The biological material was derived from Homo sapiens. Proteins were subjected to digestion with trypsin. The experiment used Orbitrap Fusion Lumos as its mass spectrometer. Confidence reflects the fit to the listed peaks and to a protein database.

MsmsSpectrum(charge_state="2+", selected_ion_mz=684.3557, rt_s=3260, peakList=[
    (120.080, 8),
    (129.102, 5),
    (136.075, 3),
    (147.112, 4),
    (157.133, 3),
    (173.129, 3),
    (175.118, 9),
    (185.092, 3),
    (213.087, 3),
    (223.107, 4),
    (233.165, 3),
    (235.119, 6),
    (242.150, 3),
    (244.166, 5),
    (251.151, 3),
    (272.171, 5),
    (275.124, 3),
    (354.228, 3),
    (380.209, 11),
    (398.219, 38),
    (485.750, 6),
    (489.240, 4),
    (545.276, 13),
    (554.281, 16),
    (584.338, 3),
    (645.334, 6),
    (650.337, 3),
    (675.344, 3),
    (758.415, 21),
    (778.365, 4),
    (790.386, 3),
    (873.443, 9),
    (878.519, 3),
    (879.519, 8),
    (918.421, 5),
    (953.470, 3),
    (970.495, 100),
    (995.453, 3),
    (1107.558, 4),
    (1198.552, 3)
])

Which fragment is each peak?
y10 at 970.495, b3 at 398.219, y8 at 758.415, y11++ at 554.281, y11-H2O++ at 545.276, b3-H2O at 380.209, y9 at 873.443, y1 at 175.118, F immonium at 120.080, int(HP) at 235.119, y7 at 645.334, y10++ at 485.750, y5 at 489.240, y11 at 1107.558, a2 at 233.165, int(LH) at 251.151, int(PD) at 213.087, int(PD-CO) at 185.092, y10-NH3 at 953.470

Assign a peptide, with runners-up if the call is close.
1. FLHPDLGVGGAER, probability 0.99

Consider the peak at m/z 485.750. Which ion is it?
At m/z 485.750: y10++, corresponding to the last 10 residues (PDLGVGGAER), charge 2+.

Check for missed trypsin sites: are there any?
No missed sites.

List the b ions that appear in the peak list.
b3.